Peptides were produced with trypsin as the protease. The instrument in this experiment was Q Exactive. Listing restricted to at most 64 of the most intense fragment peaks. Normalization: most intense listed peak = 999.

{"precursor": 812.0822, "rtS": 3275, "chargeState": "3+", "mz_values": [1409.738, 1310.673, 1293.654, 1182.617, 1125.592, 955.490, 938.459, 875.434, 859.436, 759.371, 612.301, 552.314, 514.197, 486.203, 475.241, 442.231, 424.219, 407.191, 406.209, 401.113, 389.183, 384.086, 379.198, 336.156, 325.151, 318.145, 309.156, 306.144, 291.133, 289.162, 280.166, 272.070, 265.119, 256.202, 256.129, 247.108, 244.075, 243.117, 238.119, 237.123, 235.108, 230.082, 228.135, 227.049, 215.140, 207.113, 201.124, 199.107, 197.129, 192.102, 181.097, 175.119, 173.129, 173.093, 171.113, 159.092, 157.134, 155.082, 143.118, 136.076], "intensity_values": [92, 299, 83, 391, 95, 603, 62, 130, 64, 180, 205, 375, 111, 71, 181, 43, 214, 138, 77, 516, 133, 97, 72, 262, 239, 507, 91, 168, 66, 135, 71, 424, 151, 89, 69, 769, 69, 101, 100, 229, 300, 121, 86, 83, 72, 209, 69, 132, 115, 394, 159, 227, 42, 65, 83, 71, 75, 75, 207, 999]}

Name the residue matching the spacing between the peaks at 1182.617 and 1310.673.
The gap is 128.056, which matches glutamine (Q), residue mass 128.059.

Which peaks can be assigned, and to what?
imm(Y) at 136.076, internal GL-CO at 143.118, internal GP at 155.082, imm(W) at 159.092, internal GL at 171.113, internal TA at 173.093, internal IS-CO at 173.129, y1 at 175.119, internal PT-H2O at 181.097, internal PV at 197.129, internal PT at 199.107, internal IS at 201.124, internal AY-CO at 207.113, internal VQ at 228.135, internal AY at 235.108, a2 at 237.123, internal GPT-H2O at 238.119, b2-H2O at 247.108, internal GPT at 256.129, b2 at 265.119, y2 at 289.162, internal AYA at 306.144, b3-H2O at 318.145, b3 at 336.156, internal TAYA at 407.191, y3 at 475.241, y4 at 612.301, y5 at 759.371, y7-NH3 at 938.459, y7 at 955.490, y9 at 1125.592, y10 at 1182.617, y11-NH3 at 1293.654, y11 at 1310.673, y12 at 1409.738

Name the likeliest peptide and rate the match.
1) YTAYAISGPTVQGGLPVFHWNR, 98%

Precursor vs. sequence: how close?
Calculation gives m/z 812.0816, hence an error of +0.7 ppm.

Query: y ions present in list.
y1, y2, y3, y4, y5, y7, y9, y10, y11 and y12.